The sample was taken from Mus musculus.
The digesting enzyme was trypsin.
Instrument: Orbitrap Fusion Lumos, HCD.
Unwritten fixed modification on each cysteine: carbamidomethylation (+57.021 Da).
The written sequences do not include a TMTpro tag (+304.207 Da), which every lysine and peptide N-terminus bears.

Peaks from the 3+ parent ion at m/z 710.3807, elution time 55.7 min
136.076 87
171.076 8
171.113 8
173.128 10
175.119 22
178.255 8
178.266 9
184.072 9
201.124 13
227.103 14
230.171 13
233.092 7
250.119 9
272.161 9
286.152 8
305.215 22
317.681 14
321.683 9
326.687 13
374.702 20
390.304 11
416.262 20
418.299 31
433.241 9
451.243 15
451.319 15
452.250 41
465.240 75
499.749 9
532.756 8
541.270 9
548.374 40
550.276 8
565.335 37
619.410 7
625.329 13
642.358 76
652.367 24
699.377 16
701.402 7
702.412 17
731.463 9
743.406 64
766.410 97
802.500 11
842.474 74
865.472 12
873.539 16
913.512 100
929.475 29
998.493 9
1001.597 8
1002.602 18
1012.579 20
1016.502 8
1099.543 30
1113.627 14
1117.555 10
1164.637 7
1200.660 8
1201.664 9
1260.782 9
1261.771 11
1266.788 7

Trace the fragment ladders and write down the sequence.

The precursor ion at m/z 710.3807 carries charge 3+, so its neutral mass is 2128.120 Da.

y ladder (C-terminus first), start = water + proton (19.018):
y1 175.119: +156.101 = R
y3 416.262: +241.143 = possibly L/I + Q
y5 642.358: +226.096 = possibly E + P
y6 743.406: +101.048 = T
y7 842.474: +99.068 = V
y8 913.512: +71.038 = A
y9 1012.579: +99.067 = V
y10 1113.627: +101.048 = T
y11 1200.660: +87.033 = S
From: last y ion; to: whole peptide (MH+); difference: 928.47 = a stretch of undetermined residues

With a proton (1.007) as the starting point, the b ladder from the N-terminus reads:
b1 452.250: +451.243 = M(+15.99) with the terminal +304.21
b2 565.335: +113.085 = L/I
b3 652.367: +87.032 = S
b4 766.410: +114.043 = N
b5 929.475: +163.065 = Y
b6 1016.502: +87.027 = S
b7 1117.555: +101.053 = T

Together the steps give M[+15.9949]LSNYSTVAVT(226.096 Da)(241.143 Da)R, with each open stretch written as its mass. Mass does not tell L from I, so L stands for either.

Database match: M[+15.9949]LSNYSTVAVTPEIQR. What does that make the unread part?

Gap 226.096 -> PE (226.095)
Gap 241.143 -> IQ (241.143)
The peptide's calculated mass is 2128.116 Da.

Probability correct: 0.99
Matched peaks: 136.076: immonium Y, 171.113: int VA, 173.128: int LS-28, 175.119: y1, 201.124: int LS, 227.103: int PE, 272.161: int TVA, 286.152: y2-17, 305.215: intact tag, 321.683: y5^2, 416.262: y3, 452.250: b1, 565.335: b2, 625.329: y5-17, 642.358: y5, 652.367: b3, 702.412: b4-64, 743.406: y6, 766.410: b4, 842.474: y7, 865.472: b5-64, 913.512: y8, 929.475: b5, 998.493: b6-18, 1012.579: y9, 1016.502: b6, 1099.543: b7-18, 1113.627: y10, 1117.555: b7, 1200.660: y11, 1201.664: y11 13C